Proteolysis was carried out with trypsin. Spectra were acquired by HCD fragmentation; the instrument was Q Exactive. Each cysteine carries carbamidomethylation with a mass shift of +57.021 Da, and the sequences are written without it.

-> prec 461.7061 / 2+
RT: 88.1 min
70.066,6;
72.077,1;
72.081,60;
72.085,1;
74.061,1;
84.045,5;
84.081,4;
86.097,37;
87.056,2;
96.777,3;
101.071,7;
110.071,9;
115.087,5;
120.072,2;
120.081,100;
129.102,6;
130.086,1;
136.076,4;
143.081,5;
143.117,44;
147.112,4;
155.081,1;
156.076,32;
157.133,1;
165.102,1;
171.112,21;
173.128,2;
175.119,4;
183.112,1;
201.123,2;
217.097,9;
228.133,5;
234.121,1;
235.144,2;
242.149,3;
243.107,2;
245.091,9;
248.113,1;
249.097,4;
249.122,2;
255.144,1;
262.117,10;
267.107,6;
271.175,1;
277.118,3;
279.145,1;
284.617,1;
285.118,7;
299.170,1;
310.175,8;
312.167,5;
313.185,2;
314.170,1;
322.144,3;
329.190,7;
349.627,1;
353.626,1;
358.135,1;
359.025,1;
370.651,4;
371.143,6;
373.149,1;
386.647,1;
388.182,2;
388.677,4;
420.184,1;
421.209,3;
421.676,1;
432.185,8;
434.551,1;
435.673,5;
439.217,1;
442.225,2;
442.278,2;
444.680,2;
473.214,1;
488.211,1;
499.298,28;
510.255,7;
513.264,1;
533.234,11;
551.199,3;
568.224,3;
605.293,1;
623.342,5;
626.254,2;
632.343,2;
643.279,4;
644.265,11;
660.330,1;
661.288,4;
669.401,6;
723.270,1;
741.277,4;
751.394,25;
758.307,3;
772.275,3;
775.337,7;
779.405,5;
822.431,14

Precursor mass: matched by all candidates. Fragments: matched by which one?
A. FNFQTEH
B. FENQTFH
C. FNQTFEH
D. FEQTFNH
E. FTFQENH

Option: C; peptide: FNQTFEH.

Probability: 0.99
Peak identities:
* 156.076 = y1
* 285.118 = y2
* 432.185 = y3
* 533.234 = y4
* 661.288 = y5
* 775.337 = y6
* 262.117 = b2
* 267.107 = y2-H2O
* 643.279 = y5-H2O
* 644.265 = y5-NH3
* 322.144 = y5-H2O²⁺
* 758.307 = y6-NH3
* 245.091 = b2-NH3
* 373.149 = b3-NH3
* 473.214 = b4-H2O
* 234.121 = a2
* 74.061 = immonium T
* 84.045 = immonium E-H2O
* 87.056 = immonium N
* 101.071 = immonium Q
* 110.071 = immonium H
* 120.081 = immonium F